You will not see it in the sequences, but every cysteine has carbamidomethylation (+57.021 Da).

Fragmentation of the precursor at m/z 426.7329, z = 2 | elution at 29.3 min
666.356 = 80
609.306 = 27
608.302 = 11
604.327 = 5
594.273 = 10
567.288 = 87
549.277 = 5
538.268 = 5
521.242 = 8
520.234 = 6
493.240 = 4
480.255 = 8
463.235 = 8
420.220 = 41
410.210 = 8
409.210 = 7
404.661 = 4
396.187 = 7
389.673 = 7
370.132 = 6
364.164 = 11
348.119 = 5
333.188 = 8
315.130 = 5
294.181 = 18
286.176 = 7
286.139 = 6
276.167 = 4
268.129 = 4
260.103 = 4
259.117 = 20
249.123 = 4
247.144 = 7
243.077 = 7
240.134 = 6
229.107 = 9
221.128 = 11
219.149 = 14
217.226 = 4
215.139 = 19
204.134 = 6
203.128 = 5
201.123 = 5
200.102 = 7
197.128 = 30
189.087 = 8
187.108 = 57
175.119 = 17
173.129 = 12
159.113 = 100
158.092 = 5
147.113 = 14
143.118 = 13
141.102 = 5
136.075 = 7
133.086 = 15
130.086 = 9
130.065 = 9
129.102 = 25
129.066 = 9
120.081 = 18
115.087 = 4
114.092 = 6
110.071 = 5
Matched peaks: 175.119 y1 +R, 276.167 y2 +T, 333.188 y3 +G, 420.220 y4 +S, 567.288 y5 +F, 666.356 y6 +V, 187.108 b2 +SV, 286.176 b3 +V, 158.092 y1-17, 549.277 y5-18, 159.113 a2, 219.149 internal VF-28, 247.144 internal VF, 120.081 immonium F
Possible identities:
1. SVVFSGTR, 0.99
Modified residues: none
Calculated monoisotopic mass: 851.4501 Da
Mass error: +1.3 ppm
Cleavages seen: 6 of 7
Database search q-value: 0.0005
From protein: Antiviral helicase (A0A0F7SNI9)
Protein positions: 727-734
Species: Phaffia rhodozyma
Precursor neutral mass: 851.451 Da
Residues the ladder does not order: S1-V2

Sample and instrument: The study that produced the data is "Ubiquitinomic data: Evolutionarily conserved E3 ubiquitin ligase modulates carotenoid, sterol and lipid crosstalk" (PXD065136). Species of origin: Phaffia rhodozyma. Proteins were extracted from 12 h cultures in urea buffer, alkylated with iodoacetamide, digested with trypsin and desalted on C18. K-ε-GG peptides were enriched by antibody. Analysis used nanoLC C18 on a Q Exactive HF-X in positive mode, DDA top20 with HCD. Digestion was done with trypsin. Spectra from Q Exactive HF-X, fragmentation method HCD.